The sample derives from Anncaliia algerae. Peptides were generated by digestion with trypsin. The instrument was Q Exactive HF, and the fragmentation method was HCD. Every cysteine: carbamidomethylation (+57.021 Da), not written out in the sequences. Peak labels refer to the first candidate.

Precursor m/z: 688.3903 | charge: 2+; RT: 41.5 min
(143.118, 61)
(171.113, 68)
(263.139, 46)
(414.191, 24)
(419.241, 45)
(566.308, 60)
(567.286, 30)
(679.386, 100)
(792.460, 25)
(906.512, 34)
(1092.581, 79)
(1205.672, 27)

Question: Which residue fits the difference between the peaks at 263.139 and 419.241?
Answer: Peak-to-peak difference 156.102; matches arginine (R), residue mass 156.101.

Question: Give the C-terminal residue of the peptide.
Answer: Phenylalanine, symbol F.

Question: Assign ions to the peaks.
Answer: 679.386 is y(5)+; 1092.581 is y(9)+; 171.113 is b(2)+; 143.118 is a(2)+; 566.308 is y(4)+; 263.139 is y(2)+; 419.241 is y(3)+; 906.512 is y(7)+; 1205.672 is y(10)+; 792.460 is b(8)-H2O+

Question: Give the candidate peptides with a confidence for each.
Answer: GLLGENILFRPF
Probability correct: 99%